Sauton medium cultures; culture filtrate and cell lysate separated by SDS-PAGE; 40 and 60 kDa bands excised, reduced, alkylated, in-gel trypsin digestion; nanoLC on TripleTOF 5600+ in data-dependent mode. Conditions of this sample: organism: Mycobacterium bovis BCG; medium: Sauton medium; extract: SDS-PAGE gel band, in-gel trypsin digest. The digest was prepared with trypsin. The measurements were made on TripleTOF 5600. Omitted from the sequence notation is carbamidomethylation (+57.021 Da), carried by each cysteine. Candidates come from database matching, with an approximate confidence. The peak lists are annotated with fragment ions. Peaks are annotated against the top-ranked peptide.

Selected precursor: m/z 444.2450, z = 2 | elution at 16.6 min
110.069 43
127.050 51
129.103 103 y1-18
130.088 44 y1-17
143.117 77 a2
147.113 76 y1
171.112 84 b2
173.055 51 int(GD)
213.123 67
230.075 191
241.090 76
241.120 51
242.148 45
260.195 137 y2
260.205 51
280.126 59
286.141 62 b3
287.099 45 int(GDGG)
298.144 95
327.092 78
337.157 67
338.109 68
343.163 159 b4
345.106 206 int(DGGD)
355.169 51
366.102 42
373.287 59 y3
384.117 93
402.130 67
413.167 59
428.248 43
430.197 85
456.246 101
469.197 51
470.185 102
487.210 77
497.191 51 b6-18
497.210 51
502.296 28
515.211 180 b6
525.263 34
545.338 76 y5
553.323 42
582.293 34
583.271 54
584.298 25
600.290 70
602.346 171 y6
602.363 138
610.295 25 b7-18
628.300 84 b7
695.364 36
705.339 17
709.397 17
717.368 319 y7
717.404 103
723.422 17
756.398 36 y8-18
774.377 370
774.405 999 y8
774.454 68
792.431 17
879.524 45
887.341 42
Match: IGDGGDLLK
Match probability: 99%
Not ruled out: none
Modifications: none
Formula: C38H66N10O14
Backbone bonds with an ion: 7 of 8
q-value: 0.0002
Precursor neutral mass: 886.475 Da
Residues whose order the peaks leave open: G5-D6